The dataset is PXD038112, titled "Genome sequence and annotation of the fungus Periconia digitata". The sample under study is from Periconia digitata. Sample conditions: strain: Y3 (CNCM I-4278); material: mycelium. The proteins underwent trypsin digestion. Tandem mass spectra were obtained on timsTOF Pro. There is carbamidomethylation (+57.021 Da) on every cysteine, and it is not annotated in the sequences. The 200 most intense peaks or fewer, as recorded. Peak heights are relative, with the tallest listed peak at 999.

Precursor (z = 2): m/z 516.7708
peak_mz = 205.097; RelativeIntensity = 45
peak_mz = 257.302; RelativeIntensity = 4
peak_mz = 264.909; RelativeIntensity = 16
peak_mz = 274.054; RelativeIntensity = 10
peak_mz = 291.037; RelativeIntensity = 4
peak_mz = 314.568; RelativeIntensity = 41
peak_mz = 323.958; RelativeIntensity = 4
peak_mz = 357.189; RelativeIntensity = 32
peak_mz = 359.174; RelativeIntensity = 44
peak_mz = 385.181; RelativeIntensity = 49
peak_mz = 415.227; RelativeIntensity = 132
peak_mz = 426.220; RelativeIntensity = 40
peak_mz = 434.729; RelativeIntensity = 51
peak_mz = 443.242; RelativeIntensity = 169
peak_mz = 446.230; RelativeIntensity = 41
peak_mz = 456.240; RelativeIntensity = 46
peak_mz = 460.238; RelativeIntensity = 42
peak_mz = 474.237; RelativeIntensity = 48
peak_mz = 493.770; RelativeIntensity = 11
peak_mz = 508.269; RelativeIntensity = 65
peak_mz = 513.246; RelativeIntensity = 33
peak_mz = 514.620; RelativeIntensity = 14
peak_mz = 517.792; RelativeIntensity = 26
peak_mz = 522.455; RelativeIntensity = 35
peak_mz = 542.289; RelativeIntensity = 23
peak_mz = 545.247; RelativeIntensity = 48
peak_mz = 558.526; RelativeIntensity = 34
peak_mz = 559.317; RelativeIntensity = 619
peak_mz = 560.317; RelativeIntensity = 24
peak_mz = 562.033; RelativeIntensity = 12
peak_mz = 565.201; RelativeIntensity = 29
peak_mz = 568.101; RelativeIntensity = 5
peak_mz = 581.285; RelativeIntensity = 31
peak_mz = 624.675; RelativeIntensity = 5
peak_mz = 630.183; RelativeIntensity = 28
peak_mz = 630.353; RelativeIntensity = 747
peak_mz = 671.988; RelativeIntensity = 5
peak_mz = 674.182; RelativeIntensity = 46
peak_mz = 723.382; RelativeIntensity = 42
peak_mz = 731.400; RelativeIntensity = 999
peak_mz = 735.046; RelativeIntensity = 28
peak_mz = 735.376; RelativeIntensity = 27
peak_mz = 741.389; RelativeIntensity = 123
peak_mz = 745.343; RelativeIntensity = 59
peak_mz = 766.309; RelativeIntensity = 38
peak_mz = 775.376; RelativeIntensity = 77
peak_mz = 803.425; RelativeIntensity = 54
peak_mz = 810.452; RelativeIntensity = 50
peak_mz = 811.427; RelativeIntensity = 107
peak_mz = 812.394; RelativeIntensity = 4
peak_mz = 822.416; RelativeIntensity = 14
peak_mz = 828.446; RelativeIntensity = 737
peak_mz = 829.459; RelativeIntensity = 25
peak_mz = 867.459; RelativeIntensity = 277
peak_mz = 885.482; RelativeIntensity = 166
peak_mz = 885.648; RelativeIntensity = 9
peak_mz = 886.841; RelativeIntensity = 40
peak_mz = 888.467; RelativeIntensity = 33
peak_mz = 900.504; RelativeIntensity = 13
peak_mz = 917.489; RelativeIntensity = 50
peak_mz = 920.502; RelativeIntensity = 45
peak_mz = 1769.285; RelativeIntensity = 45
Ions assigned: 559.317 y5; 630.353 y6; 731.400 y7; 828.446 y8; 885.482 y9; 443.242 y9++; 205.097 b2; 474.237 b5; 542.289 y5-NH3; 810.452 y8-H2O; 811.427 y8-NH3; 867.459 y9-H2O; 434.729 y9-NH3++; 385.181 b4-H2O; 513.246 b6-H2O; 508.269 prec-NH3++; 560.317 y5 M+1
Peptide matches:
#1 FGPTAGDLVR (high)
Elemental formula: C46H73N13O14 | Matched intensity: 74% | Backbone bonds with an ion: 5 of 9 | Source protein: Urease (PDIGIT_LOCUS12426, A0A9W4XPV4) | Protein positions: 284-293 | Species: Periconia digitata | Precursor neutral mass: 1031.527 Da | Cleavage: one end was not made by the enzyme | Order not fixed by the main ion series: G6-R10